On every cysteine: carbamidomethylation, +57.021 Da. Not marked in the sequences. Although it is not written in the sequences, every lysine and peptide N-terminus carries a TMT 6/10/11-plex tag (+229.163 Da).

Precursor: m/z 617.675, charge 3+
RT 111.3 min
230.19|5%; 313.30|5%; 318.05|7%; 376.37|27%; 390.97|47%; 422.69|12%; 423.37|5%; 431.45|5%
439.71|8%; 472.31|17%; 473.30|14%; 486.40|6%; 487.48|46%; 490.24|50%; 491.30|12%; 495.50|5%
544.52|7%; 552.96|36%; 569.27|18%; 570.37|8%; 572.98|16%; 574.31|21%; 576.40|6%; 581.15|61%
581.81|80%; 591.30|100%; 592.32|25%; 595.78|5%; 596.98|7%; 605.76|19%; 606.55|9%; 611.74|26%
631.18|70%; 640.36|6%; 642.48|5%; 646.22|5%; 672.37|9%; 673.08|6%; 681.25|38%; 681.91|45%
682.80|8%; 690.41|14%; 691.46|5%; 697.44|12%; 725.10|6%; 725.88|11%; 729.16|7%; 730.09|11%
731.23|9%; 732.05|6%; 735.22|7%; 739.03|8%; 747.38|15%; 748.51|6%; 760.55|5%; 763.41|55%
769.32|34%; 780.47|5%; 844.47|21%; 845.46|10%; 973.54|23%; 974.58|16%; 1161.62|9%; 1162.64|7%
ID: EIPAGFEMGVTNK
How sure: 0.99
Could also be: none
Calculated monoisotopic mass: 1850.0014 Da; Explained intensity: 60%; Taxon: Paratrimastix pyriformis; Precursor neutral mass: 1850.003 Da; Termini: one end was not made by the enzyme
Assigned peaks: 376.37: y1; 490.24: y2; 591.30: y3; 690.41: y4; 747.38: y5; 439.71: y6^2+; 472.31: b2; 569.27: b3; 640.36: b4; 697.44: b5; 844.47: b6; 422.69: b6^2+; 973.54: b7; 487.48: b7^2+; 552.96: b8^2+; 1161.62: b9; 581.15: b9^2+; 631.18: b10^2+; 681.25: b11^2+; 574.31: y3-NH3; 672.37: y4-H2O or b11-H2O^2+; 611.74: precursor-H2O^3+; 491.30: y2 isotope; 570.37: b3 isotope; 592.32: y3 isotope; 691.46: y4 isotope; 748.51: y5 isotope; 845.46: b6 isotope; 974.58: b7 isotope; 1162.64: b9 isotope

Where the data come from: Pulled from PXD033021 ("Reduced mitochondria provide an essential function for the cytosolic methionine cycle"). Organism: Paratrimastix pyriformis. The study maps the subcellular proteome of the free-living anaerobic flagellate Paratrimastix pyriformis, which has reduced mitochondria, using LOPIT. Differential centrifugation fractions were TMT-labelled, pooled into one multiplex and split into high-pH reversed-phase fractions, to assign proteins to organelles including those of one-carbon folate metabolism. Recorded for this sample: material: cells; tmt channels: differential centrifugation subcellular fractions (LOPIT). Digestion enzyme: trypsin. Recorded with CID fragmentation (instrument: Orbitrap Fusion). Expect fragment mass errors of up to 0.5 m/z.